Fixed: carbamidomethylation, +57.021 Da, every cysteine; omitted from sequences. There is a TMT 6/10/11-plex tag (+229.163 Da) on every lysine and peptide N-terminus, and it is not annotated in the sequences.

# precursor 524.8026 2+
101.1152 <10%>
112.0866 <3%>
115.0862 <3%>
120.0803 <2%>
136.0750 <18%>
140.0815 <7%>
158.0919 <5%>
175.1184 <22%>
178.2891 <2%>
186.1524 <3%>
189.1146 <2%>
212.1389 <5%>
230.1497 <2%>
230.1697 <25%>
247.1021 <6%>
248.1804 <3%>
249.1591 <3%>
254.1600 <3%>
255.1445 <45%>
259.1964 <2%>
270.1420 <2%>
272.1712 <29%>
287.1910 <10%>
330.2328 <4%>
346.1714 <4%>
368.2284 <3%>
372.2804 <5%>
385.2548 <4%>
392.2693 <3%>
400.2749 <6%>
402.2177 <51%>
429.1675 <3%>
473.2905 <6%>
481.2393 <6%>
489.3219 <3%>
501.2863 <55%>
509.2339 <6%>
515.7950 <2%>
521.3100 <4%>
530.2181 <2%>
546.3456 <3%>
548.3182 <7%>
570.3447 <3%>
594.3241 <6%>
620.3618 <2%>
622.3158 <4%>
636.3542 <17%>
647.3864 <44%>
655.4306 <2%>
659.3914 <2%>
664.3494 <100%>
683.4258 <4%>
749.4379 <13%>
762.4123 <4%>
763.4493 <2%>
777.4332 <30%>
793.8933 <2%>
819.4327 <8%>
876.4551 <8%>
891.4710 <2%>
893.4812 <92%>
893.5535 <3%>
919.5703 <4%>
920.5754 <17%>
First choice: GDVYIPR (confident)
Modifications: only the fixed ones; Calculated mass: 1047.5916 Da; Mass error: -0.9 ppm; Bond coverage: 6 of 6; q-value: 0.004; Observed mass: 1047.591 Da; Specificity: one end was not made by the enzyme
Assigned peaks:
112.0866: imm. R-NH3
136.0750: imm. Y
158.0919: y1-NH3
175.1184: y1
230.1697: intact tag
254.1600: y2-H2O
255.1445: y2-NH3
259.1964: a1
272.1712: y2
287.1910: b1
368.2284: y3-NH3
385.2548: y3
402.2177: b2
473.2905: a3
501.2863: b3
515.7950: precursor-H2O^2
548.3182: y4
636.3542: a4
647.3864: y5
664.3494: b4
749.4379: a5
762.4123: y6
777.4332: b5

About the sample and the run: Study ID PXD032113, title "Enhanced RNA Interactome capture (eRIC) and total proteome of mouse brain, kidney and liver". Sample organism: Mus musculus. Recorded for this sample: strain: C57BL/6J; genotype: wild type. The protease here was trypsin. What were the spectra measured on? Orbitrap Fusion Lumos.